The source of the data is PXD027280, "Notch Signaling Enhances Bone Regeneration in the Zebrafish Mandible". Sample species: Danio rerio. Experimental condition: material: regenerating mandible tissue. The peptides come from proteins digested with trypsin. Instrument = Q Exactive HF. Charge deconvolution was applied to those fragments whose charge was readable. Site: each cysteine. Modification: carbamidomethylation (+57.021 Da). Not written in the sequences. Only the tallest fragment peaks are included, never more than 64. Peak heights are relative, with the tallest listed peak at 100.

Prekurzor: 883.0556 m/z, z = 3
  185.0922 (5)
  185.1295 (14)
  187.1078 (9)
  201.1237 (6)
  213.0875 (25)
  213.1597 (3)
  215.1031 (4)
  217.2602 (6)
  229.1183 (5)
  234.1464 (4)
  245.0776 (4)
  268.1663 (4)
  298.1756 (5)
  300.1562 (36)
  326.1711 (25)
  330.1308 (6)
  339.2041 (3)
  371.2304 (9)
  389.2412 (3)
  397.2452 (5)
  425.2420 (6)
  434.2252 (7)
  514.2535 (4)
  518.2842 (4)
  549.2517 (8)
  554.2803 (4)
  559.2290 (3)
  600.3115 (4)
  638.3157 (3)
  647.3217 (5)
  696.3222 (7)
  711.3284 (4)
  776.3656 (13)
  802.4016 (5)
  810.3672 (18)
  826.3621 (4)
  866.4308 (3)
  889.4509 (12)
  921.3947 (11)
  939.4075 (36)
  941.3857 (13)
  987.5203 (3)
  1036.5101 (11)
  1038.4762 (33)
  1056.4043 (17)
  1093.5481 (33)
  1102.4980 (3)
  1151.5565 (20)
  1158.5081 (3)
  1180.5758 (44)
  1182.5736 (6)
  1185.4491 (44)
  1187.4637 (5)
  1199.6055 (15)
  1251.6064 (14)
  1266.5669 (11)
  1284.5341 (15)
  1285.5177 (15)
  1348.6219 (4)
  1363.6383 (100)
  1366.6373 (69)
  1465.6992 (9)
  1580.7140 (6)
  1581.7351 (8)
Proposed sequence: APVAGGEEDDDEVPDLVENFDEASK (confidence 0.99)
PTMs: none
Calculated mass: 2646.1457 Da
Backbone bonds with an ion: 17 of 24
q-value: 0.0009
From protein: Transcription factor BTF3 (btf3, Q08C78)
Observed mass: 2646.145 Da
Stretches of unproven order: A1-V3, G5-E8, E22-A23, S24-K25
Peak labels: 185.0922 internal PD-CO, 201.1237 internal EV-CO, 213.0875 internal PD, 213.1597 internal LV, 229.1183 internal EV, 234.1464 y2, 245.0776 internal ED, 268.1663 b3, 326.1711 internal EVP, 339.2041 b4, 425.2420 internal VPDL, 434.2252 y4, 549.2517 y5, 554.2803 internal PDLVE, 696.3222 y6, 711.3284 b8, 810.3672 y7, 826.3621 b9, 921.3947 y8-H2O, 939.4075 y8, 941.3857 b10, 1038.4762 y9, 1056.4043 b11, 1151.5565 y10, 1185.4491 b12, 1266.5669 y11, 1284.5341 b13, 1363.6383 y12